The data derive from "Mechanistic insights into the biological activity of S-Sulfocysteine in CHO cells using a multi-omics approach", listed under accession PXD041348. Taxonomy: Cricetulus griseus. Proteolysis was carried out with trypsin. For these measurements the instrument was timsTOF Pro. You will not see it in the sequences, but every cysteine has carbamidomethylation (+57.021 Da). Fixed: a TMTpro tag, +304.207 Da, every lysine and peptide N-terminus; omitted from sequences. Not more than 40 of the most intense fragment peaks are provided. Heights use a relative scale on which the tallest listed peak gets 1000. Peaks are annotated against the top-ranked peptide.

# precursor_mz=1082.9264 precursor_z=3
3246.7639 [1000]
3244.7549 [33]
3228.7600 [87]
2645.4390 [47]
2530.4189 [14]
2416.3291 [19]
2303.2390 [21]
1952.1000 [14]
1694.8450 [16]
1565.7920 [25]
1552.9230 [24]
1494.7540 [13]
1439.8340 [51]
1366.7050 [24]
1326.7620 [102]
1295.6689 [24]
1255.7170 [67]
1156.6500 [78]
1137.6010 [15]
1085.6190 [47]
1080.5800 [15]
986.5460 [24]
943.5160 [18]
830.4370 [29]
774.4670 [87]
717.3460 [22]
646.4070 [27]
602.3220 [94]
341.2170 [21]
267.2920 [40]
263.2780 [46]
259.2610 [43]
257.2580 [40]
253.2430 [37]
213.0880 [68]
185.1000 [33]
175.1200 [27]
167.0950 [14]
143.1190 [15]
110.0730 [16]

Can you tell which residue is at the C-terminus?
Arginine [R].

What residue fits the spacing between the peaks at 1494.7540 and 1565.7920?
Difference 71.0380, in line with alanine (A) (residue mass 71.0371).

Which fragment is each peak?
110.0730 -> Imm-H, 167.0950 -> y3²⁺, 175.1200 -> y1, 341.2170 -> internal VAVA, 602.3220 -> y6, 646.4070 -> b3, 717.3460 -> y7, 774.4670 -> b4, 830.4370 -> y8, 943.5160 -> y9, 986.5460 -> b6, 1080.5800 -> y10, 1085.6190 -> b7, 1137.6010 -> y11, 1156.6500 -> b8, 1255.7170 -> b9, 1295.6689 -> y13, 1326.7620 -> b10, 1366.7050 -> y14, 1439.8340 -> b11, 1494.7540 -> y15, 1552.9230 -> b12, 1565.7920 -> y16, 1694.8450 -> y17, 1952.1000 -> b16, 2530.4189 -> b22, 2645.4390 -> b23, 3246.7639 -> precursor

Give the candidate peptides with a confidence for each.
1. DLLQPDVAVALLEAQAGTGHIIDPATSAR (0.99)